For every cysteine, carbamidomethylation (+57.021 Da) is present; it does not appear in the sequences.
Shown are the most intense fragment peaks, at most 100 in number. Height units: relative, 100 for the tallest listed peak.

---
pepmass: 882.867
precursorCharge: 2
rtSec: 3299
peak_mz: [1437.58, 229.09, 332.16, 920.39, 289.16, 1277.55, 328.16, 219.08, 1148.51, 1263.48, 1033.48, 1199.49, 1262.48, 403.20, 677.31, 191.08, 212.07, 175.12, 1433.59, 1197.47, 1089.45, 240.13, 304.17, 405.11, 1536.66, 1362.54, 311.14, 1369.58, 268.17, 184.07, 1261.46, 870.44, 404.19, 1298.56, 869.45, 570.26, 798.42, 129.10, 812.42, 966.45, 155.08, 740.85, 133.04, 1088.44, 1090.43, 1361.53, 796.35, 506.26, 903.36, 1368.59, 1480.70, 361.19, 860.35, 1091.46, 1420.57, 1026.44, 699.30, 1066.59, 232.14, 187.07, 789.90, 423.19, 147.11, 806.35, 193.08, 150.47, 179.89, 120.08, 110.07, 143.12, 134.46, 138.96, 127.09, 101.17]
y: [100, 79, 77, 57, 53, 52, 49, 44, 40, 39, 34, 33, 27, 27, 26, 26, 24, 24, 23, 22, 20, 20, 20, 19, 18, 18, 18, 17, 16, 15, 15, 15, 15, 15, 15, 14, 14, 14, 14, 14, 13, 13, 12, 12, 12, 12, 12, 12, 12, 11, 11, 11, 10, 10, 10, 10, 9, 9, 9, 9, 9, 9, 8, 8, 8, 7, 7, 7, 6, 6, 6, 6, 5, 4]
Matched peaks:
ion	m/z
y1 +R	175.12
y2 +N	289.16
y3 +D	404.19
y5 +CL	677.31
y6 +E	806.35
y7 +N	920.39
y8 +I	1033.48
y9 +D	1148.51
y10 +E	1277.55
y11 +C	1437.58
y12 +V	1536.66
b2 +NN	229.09
b3 +V	328.16
b9	1088.44
b11 +CL	1361.53
y7-NH3	903.36
y11-NH3	1420.57
b2-NH3	212.07
b3-NH3	311.14
int. CED	405.11
Imm-C(cam)	133.04
b11 iso1	1362.54
ID: NNVCEDINECLDNR
Probability: 99%
Other candidates: n/a
PTMs: only the fixed ones | Chemical formula: C67H109N23O29S2 | Backbone bonds with an ion: 11 of 13 | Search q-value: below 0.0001
Further peaks fit a co-eluting peptide: M[Oxidation]ALAVGDTECEFM[Oxidation]EK, 2+, precursor 881.87. Ions: y1 147.11, b2 219.08, b3 332.16, b4 403.20, y3 423.19, y4 570.26

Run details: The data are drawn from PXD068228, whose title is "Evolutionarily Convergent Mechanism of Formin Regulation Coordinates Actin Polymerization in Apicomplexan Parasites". The analysed material came from Toxoplasma gondii ME49. Sample conditions: strain: ME49; extract: in-gel tryptic digest. The sample was digested using trypsin. Acquisition instrument: Orbitrap Eclipse.